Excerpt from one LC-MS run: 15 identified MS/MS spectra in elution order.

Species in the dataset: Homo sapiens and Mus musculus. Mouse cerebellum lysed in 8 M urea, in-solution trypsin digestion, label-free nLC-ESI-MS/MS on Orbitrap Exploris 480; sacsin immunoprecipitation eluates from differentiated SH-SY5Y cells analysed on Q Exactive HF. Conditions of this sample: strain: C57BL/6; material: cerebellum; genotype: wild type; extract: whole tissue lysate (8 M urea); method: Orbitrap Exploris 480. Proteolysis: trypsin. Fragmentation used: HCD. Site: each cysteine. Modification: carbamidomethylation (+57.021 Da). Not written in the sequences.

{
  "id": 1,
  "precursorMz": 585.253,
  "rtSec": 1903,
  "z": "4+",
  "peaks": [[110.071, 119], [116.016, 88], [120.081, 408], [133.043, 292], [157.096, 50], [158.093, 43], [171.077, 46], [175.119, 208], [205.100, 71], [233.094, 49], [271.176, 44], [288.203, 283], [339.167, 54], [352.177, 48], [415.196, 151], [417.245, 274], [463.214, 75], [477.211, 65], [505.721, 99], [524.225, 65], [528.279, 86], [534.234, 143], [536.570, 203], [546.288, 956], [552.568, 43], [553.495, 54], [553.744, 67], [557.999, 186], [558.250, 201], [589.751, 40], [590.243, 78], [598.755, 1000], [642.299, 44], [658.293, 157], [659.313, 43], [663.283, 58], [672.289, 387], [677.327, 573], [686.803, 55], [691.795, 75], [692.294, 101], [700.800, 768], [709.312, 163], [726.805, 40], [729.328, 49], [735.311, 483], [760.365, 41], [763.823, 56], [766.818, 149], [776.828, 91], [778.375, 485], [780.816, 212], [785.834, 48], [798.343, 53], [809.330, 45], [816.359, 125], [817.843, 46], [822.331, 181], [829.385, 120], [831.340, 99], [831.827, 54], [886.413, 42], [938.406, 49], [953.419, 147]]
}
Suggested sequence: NQRNESSHGGEFGCTMEELR (confident)
Order not fixed by the main ion series: N1-E5
Peaks accounted for: 110.07 (Imm-H), 120.08 (Imm-F), 133.04 (Imm-C(cam)), 158.09 (y1-NH3), 175.12 (y1), 205.10 (TM-CO internal), 233.09 (TM internal), 271.18 (y2-NH3), 288.20 (y2), 339.17 (y5^2+), 417.25 (y3), 477.21 (b8^2+), 505.72 (b9^2+), 528.28 (y4-H2O), 534.23 (b10^2+), 546.29 (y4), 589.75 (b11-H2O^2+), 590.24 (b11-NH3^2+), 598.76 (b11^2+), 642.30 (b5), 659.31 (y5-H2O), 663.28 (b12-H2O^2+), 672.29 (b12^2+), 677.33 (y5), 691.80 (b13-H2O^2+), 692.29 (b13-H2O^2+ iso1), 700.80 (b13^2+), 729.33 (b6), 760.37 (y6-H2O), 778.38 (y6), 780.82 (b14^2+), 798.34 (b7-H2O), 816.36 (b7), 822.33 (b15-H2O^2+), 831.34 (b15^2+), 938.41 (y7), 953.42 (b8)

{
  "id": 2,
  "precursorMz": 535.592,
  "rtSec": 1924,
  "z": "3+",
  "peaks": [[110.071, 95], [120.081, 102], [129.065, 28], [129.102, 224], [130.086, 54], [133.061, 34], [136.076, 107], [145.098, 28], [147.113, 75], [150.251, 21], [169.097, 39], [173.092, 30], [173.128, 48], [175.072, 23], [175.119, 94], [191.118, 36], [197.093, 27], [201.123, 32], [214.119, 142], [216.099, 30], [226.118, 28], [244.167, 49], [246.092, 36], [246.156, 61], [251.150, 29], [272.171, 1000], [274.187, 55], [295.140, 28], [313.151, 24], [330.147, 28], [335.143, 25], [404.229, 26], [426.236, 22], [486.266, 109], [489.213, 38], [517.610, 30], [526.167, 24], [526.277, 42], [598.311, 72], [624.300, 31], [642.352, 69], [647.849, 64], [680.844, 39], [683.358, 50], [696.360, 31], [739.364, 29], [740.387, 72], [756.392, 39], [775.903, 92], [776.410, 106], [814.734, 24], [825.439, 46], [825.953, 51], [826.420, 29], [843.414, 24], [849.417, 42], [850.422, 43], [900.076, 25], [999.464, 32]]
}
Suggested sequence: VNMSGVSSSNGVVDPR (fairly confident)
Order not fixed by the main ion series: V1-N2, M3-G5, V6-S9, G11-V12, V13-D14
Peaks accounted for: 175.07 (SS internal), 175.12 (y1), 197.09 (b2-NH3), 214.12 (b2), 246.09 (NM internal), 272.17 (y2), 486.27 (y4), 489.21 (b5), 642.35 (y6), 756.39 (y7)

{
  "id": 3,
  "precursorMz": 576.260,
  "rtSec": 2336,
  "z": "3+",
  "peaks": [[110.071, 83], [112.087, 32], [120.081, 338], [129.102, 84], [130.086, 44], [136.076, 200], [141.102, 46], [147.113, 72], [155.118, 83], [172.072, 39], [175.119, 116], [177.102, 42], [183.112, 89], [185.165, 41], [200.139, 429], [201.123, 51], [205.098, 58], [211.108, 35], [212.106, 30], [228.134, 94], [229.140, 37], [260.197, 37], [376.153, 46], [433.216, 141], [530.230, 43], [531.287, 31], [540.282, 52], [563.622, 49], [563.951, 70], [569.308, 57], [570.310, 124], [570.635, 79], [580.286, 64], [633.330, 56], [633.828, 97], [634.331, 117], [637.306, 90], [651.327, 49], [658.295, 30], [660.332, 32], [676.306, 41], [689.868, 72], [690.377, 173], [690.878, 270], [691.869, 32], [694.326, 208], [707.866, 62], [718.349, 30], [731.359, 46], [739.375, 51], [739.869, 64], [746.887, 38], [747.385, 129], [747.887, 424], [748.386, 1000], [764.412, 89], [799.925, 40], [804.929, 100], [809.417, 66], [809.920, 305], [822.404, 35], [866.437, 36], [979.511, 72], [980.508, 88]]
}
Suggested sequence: FGGNPGGFGNQGGFGNSR (fairly confident)
Order not fixed by the main ion series: F1-G2, G3-N4, P5-G6, G7-Q11, G15-S17
Peaks accounted for: 112.09 (Imm-R-NH3), 120.08 (Imm-F), 175.12 (y1), 177.10 (a2), 205.10 (b2), 433.22 (y4), 530.23 (b6), 580.29 (y5), 637.31 (y6), 676.31 (y14^2+), 694.33 (y7)

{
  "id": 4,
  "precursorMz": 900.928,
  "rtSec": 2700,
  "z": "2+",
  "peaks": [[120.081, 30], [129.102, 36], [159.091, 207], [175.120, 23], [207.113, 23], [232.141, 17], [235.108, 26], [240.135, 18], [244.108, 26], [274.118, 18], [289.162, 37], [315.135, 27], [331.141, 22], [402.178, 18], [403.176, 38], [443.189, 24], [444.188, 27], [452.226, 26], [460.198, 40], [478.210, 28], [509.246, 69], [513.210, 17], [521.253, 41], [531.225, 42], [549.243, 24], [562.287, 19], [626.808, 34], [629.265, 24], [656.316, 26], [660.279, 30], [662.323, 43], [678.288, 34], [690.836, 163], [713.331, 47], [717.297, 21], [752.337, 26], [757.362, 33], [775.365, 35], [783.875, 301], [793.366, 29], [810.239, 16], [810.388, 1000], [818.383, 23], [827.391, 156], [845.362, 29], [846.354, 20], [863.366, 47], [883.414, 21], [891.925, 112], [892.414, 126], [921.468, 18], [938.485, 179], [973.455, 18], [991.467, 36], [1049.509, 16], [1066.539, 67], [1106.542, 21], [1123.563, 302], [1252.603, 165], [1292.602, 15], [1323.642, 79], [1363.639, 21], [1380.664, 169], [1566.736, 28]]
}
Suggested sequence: FSWGAEGQKPGFGYGGR (confident)
Order not fixed by the main ion series: none
Peaks accounted for: 120.08 (Imm-F), 159.09 (Imm-W), 175.12 (y1), 207.11 (a2), 232.14 (y2), 235.11 (b2), 244.11 (WG internal), 274.12 (SW internal), 289.16 (y3), 331.14 (SWG internal), 402.18 (SWGA internal), 403.18 (b3-H2O), 444.19 (WGAE internal), 452.23 (y4), 460.20 (b4-H2O), 478.21 (b4), 509.25 (y5), 521.25 (a5), 549.24 (b5), 562.29 (y11^2+), 626.81 (y12^2+), 656.32 (y6), 660.28 (b6-H2O), 662.32 (y13^2+), 678.29 (b6), 690.84 (y14^2+), 713.33 (y7), 717.30 (b7-H2O), 775.37 (y15-NH3^2+), 783.88 (y15^2+), 793.37 (y8-NH3), 810.39 (y8), 818.38 (y16-H2O^2+), 827.39 (y16^2+), 845.36 (b8-H2O), 863.37 (b8), 891.93 (parent-H2O^2+), 892.41 (parent-NH3^2+), 921.47 (y9-NH3), 938.49 (y9), 973.46 (b9-H2O), 991.47 (b9), 1049.51 (y10-NH3), 1066.54 (y10), 1106.54 (y11-NH3), 1123.56 (y11), 1252.60 (y12), 1292.60 (b12), 1323.64 (y13), 1363.64 (y14-NH3), 1380.66 (y14), 1566.74 (y15)

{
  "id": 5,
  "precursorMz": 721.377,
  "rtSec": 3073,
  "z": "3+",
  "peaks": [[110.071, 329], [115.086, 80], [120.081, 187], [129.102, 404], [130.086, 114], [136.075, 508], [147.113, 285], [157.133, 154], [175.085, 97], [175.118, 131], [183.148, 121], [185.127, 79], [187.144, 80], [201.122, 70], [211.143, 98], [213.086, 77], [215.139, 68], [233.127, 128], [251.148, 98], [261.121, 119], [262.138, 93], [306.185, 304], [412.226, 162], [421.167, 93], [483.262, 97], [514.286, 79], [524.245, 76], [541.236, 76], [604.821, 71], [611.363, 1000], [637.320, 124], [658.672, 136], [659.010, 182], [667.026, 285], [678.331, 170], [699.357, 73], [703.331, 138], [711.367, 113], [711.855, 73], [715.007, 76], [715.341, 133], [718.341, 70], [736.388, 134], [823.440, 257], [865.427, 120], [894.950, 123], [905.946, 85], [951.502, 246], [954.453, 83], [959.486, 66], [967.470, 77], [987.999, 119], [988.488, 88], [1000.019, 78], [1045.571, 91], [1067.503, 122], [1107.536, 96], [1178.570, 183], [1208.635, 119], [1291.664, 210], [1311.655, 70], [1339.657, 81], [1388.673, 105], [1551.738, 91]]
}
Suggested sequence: YPLAVRPFYTMPDPRNPK (fairly confident)
Order not fixed by the main ion series: A4-T10, P12-D13, P14-P17
Peaks accounted for: 120.08 (Imm-F), 129.10 (y1-H2O), 130.09 (y1-NH3), 136.08 (Imm-Y), 147.11 (y1), 233.13 (a2), 261.12 (b2), 306.19 (y5^2+), 412.23 (y7^2+), 604.82 (b10^2+), 611.36 (y5), 823.44 (y7), 894.95 (y15^2+), 951.50 (y16^2+), 1000.02 (y17^2+), 1208.64 (b10), 1339.66 (b11), 1551.74 (b13)

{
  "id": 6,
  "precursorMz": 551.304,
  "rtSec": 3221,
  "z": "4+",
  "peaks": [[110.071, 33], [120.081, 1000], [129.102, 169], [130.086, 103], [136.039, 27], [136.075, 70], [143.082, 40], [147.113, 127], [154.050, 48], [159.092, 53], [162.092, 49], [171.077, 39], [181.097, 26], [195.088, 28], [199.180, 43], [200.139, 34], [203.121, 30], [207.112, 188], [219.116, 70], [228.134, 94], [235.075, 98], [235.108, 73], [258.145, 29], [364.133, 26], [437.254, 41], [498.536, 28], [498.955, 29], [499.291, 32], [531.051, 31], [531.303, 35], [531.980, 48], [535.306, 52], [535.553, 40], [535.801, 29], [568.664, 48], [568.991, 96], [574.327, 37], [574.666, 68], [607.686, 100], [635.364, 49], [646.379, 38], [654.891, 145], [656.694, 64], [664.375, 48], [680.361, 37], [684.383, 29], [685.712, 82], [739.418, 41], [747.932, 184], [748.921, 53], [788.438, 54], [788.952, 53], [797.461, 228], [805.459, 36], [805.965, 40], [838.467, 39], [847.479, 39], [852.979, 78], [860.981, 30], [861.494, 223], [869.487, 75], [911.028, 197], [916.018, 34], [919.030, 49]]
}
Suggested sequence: FSM[Oxidation]VQVWPVRQVRPVTEK (fairly confident)
Source protein: V-type proton ATPase catalytic subunit A (Atp6v1a, P50516)
Location: 203-220
Order not fixed by the main ion series: P8-E17
Peaks accounted for: 120.08 (Imm-F), 129.10 (y1-H2O), 130.09 (y1-NH3), 147.11 (y1), 159.09 (Imm-W), 200.14 (VQ-CO internal), 207.11 (a2), 228.13 (VQ internal), 235.08 (SM[Oxidation] internal), 235.11 (b2), 258.15 (y2-H2O), 364.13 (b3-H2O), 498.96 (y12^3+), 499.29 (y12^3+ iso1), 531.98 (y13^3+), 535.31 (parent-CH4SO^4+), 535.55 (parent-CH4SO^4+ iso1), 535.80 (parent-CH4SO^4+ iso2), 574.67 (y14^3+), 607.69 (y15^3+), 646.38 (y11-NH3^2+), 654.89 (y11^2+), 656.69 (y16^3+), 685.71 (y17^3+), 739.42 (y12-NH3^2+), 747.93 (y12^2+), 788.95 (y13-NH3^2+), 797.46 (y13^2+), 852.98 (y14-NH3^2+), 861.49 (y14^2+), 911.03 (y15^2+)

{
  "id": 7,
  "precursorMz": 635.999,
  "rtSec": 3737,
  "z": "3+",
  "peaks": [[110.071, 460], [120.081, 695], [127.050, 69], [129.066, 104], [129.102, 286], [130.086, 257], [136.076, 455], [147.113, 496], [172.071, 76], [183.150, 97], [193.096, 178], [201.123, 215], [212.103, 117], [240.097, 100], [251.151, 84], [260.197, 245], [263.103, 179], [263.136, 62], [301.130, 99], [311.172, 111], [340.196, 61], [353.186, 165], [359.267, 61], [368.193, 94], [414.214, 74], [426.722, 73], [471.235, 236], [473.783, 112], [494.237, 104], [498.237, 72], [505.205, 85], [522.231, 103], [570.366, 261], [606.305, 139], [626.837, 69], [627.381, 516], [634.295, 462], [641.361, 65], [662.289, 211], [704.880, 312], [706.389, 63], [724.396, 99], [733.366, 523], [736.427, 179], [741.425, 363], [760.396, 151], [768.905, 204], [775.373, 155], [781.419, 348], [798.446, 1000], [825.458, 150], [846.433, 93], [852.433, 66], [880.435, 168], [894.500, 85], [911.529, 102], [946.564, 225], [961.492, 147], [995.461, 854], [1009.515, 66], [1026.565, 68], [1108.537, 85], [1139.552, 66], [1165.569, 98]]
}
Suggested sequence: GYIHYVFDLGNGPNVIK (confident)
Order not fixed by the main ion series: G1-H4, P13-N14
Peaks accounted for: 110.07 (Imm-H), 120.08 (Imm-F), 129.10 (y1-H2O), 130.09 (y1-NH3), 136.08 (Imm-Y), 147.11 (y1), 172.07 (GN internal), 193.10 (a2), 212.10 (PN internal), 251.15 (IH internal), 260.20 (y2), 263.10 (FD internal), 263.14 (YV internal), 301.13 (HY internal), 311.17 (PNV internal), 359.27 (y3), 368.19 (GPNV internal), 414.21 (YIH internal), 471.24 (b4), 498.24 (b8^2+), 570.37 (y5), 606.31 (a5), 627.38 (y6), 634.30 (b5), 724.40 (y7-NH3), 733.37 (b6), 741.43 (y7), 781.42 (y8-NH3), 798.45 (y8), 880.44 (b7), 894.50 (y9-NH3), 911.53 (y9), 995.46 (b8), 1026.57 (y10), 1108.54 (b9), 1165.57 (b10)

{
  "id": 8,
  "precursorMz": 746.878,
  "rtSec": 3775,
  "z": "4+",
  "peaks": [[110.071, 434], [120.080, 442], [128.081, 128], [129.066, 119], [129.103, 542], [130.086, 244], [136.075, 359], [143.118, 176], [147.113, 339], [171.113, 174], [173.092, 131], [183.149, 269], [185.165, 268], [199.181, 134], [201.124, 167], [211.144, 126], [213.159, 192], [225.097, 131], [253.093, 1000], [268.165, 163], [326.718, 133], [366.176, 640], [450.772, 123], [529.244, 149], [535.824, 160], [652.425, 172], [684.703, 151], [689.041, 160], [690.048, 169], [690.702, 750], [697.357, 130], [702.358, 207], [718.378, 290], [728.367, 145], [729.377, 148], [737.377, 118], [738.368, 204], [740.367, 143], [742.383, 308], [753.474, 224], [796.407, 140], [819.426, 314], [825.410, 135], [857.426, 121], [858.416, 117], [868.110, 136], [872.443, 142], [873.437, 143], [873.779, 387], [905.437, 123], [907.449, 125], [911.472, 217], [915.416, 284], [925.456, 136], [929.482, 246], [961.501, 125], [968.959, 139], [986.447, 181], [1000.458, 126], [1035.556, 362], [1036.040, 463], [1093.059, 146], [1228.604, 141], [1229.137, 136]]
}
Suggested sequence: DHLYGTLDPNTREWTDGLFTHVLRK (fairly confident)
Order not fixed by the main ion series: D1-H2, G5-L7, P9-D16, H21-R24
Peaks accounted for: 110.07 (Imm-H), 120.08 (Imm-F), 129.10 (y1-H2O), 130.09 (y1-NH3), 136.08 (Imm-Y), 143.12 (GL-CO internal), 147.11 (y1), 171.11 (GL internal), 185.17 (VL-CO internal), 213.16 (VL internal), 225.10 (a2), 253.09 (b2), 326.72 (y5^2+), 366.18 (b3), 450.77 (y7^2+), 529.24 (b4), 535.82 (y9^2+), 652.43 (y5), 690.70 (y17^3+), 742.38 (parent-H2O^4+), 753.47 (y6), 819.43 (y21^3+), 873.78 (y22^3+), 911.47 (y23^3+), 915.42 (b8), 986.45 (b17^2+), 1035.56 (y17^2+), 1093.06 (y18^2+)

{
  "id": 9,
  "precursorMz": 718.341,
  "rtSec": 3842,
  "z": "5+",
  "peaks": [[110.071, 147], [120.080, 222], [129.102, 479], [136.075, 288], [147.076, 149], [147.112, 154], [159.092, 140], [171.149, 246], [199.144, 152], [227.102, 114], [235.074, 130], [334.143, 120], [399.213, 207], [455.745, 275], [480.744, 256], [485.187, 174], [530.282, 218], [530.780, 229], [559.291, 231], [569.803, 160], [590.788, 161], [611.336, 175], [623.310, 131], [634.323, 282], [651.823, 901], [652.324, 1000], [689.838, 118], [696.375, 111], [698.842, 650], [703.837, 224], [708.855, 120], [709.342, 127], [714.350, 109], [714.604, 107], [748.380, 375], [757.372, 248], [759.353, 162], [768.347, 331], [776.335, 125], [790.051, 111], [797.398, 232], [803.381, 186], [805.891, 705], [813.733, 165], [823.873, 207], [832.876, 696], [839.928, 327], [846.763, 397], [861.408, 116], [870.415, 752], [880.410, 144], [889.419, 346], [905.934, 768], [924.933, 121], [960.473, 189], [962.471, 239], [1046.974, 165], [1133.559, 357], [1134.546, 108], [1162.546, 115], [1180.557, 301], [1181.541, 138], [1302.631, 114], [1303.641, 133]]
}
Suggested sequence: EAGHGTQKEEIPEEELAEDVEEIDHAERELR (fairly confident)
Order not fixed by the main ion series: E1-I11, P12-E13, I23-D24, H25-R31
Peaks accounted for: 110.07 (Imm-H), 227.10 (PE internal), 455.75 (y7^2+), 485.19 (PEEE internal), 569.80 (y9^2+), 590.79 (b11^2+), 634.32 (y10^2+), 689.84 (y11-H2O^2+), 698.84 (y11^2+), 703.84 (b13^2+), 748.38 (y12^2+), 759.35 (b14-H2O^2+), 768.35 (b14^2+), 803.38 (y20^3+), 805.89 (y13^2+), 823.87 (b15-H2O^2+), 832.88 (b15^2+), 861.41 (y14-H2O^2+), 870.42 (y14^2+), 880.41 (b16-H2O^2+), 889.42 (b16^2+), 905.93 (y15^2+), 924.93 (b17^2+), 962.47 (y16^2+), 1046.97 (b19^2+), 1162.55 (b11-H2O), 1180.56 (b11)

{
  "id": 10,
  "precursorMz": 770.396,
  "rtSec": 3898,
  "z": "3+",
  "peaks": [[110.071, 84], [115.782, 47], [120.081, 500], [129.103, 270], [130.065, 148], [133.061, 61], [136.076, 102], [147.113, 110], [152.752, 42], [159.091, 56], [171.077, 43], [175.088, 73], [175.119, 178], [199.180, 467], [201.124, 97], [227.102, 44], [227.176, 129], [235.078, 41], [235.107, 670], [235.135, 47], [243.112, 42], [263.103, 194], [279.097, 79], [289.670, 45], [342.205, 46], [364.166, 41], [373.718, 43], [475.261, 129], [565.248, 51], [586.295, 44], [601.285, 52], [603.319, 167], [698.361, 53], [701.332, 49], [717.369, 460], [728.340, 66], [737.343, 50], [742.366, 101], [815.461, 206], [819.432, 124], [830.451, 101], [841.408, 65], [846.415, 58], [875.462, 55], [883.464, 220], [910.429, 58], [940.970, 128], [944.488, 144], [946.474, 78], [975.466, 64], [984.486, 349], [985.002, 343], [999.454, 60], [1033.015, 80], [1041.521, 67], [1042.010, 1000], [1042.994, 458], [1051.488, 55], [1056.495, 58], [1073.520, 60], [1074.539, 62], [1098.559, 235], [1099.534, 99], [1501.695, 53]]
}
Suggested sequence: LLDSDQELYRNFPLTISER (confident)
Order not fixed by the main ion series: E7-L8, Y9-F12, P13-E18
Peaks accounted for: 120.08 (Imm-F), 136.08 (Imm-Y), 175.12 (y1), 199.18 (a2), 201.12 (IS internal), 227.18 (b2), 342.21 (b3), 698.36 (y11^2+), 815.46 (y7), 819.43 (y13^2+), 883.46 (y14^2+), 940.97 (y15^2+), 984.49 (y16^2+), 1033.02 (y17-H2O^2+), 1042.01 (y17^2+), 1098.56 (y18^2+)

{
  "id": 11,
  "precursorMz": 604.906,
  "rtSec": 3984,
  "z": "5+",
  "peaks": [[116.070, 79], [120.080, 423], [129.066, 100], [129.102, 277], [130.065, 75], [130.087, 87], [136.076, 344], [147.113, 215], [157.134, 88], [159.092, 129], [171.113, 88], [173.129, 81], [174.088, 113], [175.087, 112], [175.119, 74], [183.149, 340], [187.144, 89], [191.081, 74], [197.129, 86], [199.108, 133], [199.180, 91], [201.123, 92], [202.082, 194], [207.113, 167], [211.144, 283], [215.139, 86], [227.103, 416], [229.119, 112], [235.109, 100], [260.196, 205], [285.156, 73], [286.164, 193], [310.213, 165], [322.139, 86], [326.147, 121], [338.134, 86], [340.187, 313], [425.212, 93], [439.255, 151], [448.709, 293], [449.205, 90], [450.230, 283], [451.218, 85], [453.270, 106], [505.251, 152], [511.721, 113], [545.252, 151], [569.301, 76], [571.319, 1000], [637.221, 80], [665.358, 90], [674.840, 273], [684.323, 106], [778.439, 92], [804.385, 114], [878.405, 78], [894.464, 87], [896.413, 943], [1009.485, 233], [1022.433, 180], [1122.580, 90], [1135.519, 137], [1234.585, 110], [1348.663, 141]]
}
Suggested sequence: YASICQQNGIVPIVEPEILPDGDHDLK (fairly confident)
Order not fixed by the main ion series: Y1-A2, I4-G9, P12-E15, P16-E17, P20-D21, G22-D25
Peaks accounted for: 129.10 (y1-H2O), 130.09 (y1-NH3), 136.08 (Imm-Y), 147.11 (y1), 207.11 (a2), 235.11 (b2), 260.20 (y2), 285.16 (NGI internal), 310.21 (IVP internal), 322.14 (b3), 340.19 (PEI internal), 439.26 (PIVE internal), 448.71 (y8^2+), 450.23 (y12^3+), 453.27 (PEIL internal), 505.25 (y9^2+), 637.22 (PDGDHD internal), 674.84 (y12^2+), 684.32 (y6), 878.41 (y8-H2O), 896.41 (y8), 1009.49 (y9), 1022.43 (b9), 1122.58 (y10), 1135.52 (b10), 1234.59 (b11), 1348.66 (y12)

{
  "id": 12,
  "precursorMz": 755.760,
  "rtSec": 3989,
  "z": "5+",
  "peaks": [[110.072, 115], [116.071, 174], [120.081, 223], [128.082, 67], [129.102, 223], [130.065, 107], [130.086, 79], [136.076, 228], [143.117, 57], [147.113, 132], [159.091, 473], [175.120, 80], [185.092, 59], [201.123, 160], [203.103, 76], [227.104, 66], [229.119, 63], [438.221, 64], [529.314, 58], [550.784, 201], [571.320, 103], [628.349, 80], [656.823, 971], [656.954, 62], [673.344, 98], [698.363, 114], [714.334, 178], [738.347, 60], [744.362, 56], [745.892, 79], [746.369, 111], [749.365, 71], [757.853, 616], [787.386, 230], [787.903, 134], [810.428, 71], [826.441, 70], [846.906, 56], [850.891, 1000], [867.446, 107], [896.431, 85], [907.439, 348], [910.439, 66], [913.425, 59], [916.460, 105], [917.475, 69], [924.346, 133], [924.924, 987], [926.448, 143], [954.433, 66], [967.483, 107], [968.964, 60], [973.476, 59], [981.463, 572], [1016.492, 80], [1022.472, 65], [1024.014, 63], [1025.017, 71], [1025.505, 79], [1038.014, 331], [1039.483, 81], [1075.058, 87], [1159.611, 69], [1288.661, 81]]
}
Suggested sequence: ALDRLQEVPHEGPMCDLLWSDPDDRGGWGISPR (fairly confident)
Order not fixed by the main ion series: A1-E7, V8-H10, P13-M14, C15-D16, P22-D23, D24-W28, G29-P32
Peaks accounted for: 110.07 (Imm-H), 159.09 (Imm-W), 175.12 (y1), 185.09 (SP internal), 201.12 (IS internal), 229.12 (LD internal), 438.22 (y12^3+), 529.31 (y5), 550.78 (y10^2+), 571.32 (b10-H2O^2+), 656.82 (y12^2+), 673.34 (b12^2+), 698.36 (y6-NH3), 714.33 (y13^2+), 757.85 (y14^2+), 787.39 (b14^2+), 826.44 (b7), 850.89 (y15^2+), 907.44 (y16^2+), 924.92 (b16^2+), 981.46 (b17^2+), 1038.01 (b18^2+), 1159.61 (b10), 1288.66 (b11)

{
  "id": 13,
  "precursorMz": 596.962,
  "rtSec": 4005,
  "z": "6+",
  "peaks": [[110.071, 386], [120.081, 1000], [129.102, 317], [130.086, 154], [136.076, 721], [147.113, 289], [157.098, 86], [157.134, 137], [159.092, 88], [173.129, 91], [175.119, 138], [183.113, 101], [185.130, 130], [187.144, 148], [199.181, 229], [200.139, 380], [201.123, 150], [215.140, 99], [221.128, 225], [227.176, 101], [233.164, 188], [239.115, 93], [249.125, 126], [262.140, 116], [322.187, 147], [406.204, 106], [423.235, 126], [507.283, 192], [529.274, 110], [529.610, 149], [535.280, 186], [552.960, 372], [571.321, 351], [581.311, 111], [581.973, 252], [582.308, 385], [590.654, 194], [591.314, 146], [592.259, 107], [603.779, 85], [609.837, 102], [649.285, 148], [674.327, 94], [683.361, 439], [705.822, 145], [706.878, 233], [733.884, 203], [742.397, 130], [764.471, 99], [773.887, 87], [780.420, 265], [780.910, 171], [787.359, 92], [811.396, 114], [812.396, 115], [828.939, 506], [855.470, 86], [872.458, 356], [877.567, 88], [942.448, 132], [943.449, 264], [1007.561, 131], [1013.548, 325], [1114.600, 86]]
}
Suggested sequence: NIQDNRVHCCLYFISPFGHGLRPVDVGFMK (fairly confident)
Order not fixed by the main ion series: N1-C10, F13-I14, G18-H19, G20-D25, V26-M29
Peaks accounted for: 110.07 (Imm-H), 120.08 (Imm-F), 129.10 (y1-H2O), 130.09 (y1-NH3), 136.08 (Imm-Y), 147.11 (y1), 157.10 (VG internal), 173.13 (IS-CO internal), 183.11 (IS-H2O internal), 200.14 (a2), 201.12 (IS internal), 507.28 (NRVH internal), 552.96 (y15^3+), 581.31 (y5), 581.97 (y16^3+), 582.31 (y16^3+ iso1), 609.84 (y11^2+), 649.29 (b10^2+), 705.82 (b11^2+), 706.88 (y13^2+), 780.42 (y14^2+), 787.36 (b12^2+), 828.94 (y15^2+), 872.46 (y16^2+)

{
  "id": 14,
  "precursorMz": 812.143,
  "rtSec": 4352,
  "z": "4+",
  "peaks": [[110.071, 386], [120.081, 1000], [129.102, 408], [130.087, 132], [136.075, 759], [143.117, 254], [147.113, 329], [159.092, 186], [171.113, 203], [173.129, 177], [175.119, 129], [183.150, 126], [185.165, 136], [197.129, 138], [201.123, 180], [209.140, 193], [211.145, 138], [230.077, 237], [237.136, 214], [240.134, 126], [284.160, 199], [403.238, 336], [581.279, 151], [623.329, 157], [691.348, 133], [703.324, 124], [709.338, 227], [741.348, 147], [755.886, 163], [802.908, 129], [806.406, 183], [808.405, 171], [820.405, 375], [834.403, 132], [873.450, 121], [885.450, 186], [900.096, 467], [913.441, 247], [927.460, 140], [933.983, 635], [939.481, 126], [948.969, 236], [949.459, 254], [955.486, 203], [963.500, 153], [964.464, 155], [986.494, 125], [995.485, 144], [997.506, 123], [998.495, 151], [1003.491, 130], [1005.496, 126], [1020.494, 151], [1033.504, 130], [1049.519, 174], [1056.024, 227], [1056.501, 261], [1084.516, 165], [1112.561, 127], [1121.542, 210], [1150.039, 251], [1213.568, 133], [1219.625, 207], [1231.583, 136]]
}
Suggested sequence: AGYTDQVVIGMDVAASEFYRSGKYDLDFK (fairly confident)
Source protein: Alpha-enolase (Eno1, P17182)
Location: 234-262
Order not fixed by the main ion series: A1-V8, A15-F28
Peaks accounted for: 120.08 (Imm-F), 129.10 (y1-H2O), 130.09 (y1-NH3), 136.08 (Imm-Y), 147.11 (y1), 806.41 (a8), 834.40 (b8), 913.44 (y15^2+), 948.97 (y16^2+), 986.49 (b10-H2O), 998.50 (y17^2+), 1056.02 (y18^2+), 1121.54 (y19^2+), 1150.04 (y20^2+)

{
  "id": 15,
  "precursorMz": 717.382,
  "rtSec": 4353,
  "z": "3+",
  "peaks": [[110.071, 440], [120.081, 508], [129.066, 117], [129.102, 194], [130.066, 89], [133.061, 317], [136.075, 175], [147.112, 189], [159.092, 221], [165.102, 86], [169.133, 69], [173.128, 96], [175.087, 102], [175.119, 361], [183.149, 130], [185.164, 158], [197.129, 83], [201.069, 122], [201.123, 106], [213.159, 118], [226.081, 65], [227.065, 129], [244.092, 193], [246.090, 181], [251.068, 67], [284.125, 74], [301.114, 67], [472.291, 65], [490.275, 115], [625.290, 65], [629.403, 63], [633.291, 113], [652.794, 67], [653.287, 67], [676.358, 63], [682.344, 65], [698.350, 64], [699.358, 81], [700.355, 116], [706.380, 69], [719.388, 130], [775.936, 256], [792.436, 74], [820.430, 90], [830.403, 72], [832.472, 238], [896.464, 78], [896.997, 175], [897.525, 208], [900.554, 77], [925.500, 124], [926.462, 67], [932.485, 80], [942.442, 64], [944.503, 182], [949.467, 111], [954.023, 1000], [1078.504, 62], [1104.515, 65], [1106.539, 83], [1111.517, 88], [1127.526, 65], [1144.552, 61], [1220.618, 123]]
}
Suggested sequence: DQGGELLSLRYDLTVPFAR (fairly confident)
Order not fixed by the main ion series: D1-Q2, S8-V15, P16-A18
Peaks accounted for: 120.08 (Imm-F), 136.08 (Imm-Y), 175.12 (y1), 226.08 (b2-H2O), 227.07 (b2-NH3), 244.09 (b2), 301.11 (b3), 490.28 (y4), 719.39 (y12^2+), 775.94 (y13^2+), 832.47 (y14^2+), 897.00 (y15^2+), 925.50 (y16^2+), 954.02 (y17^2+)